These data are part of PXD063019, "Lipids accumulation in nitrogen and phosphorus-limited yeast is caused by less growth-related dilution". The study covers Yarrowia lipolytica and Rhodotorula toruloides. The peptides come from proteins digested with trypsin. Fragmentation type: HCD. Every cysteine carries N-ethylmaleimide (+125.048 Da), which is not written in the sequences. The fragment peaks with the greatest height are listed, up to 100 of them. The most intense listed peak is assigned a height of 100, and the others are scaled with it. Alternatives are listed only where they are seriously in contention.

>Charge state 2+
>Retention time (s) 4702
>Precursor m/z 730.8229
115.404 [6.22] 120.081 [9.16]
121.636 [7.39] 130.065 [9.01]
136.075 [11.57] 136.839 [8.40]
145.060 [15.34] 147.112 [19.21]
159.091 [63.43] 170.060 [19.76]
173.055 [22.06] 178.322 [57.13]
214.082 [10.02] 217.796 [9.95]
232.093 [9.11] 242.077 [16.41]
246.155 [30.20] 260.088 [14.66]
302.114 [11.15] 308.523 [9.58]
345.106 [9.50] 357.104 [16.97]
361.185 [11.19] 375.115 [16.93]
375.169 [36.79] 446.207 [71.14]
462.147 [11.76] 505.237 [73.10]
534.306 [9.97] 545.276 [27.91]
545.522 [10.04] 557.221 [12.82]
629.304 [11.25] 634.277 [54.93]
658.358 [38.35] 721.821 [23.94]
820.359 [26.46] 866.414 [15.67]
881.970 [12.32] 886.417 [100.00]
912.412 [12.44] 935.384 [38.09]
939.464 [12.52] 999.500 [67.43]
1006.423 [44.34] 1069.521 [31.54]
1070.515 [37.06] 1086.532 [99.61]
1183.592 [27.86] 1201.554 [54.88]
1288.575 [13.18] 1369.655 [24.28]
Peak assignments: 145.060: a2, 147.112: y1, 173.055: b2, 232.093: a3, 242.077: b3-H2O, 260.088: b3, 357.104: b4-H2O, 375.115: b4, 375.169: y2, 446.207: y3, 462.147: b5, 545.276: y4, 557.221: b6-H2O, 658.358: y5, 721.821: precursor-H2O²⁺, 886.417: y6, 999.500: y7, 1086.532: y8, 1201.554: y9
Top hit: DGSDSLCLVACK (prob. 0.99)
Molecular formula: C60H97N15O23S2; Precursor error: -0.7 ppm; Explained intensity: 48%; Bond coverage: 10 of 11; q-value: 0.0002; Source protein: protein-histidine N-methyltransferase (FGENESH: predicted gene_7.324, A0A0K3CGI1); Species: Rhodotorula toruloides
Further peaks fit a co-eluting peptide: WGTLTHELMIADWEGSDAR [z=3] - 246.155: y2, 361.185: y3, 505.237: y5, 634.277: y6, 820.359: y7, 935.384: y8, 1006.423: y9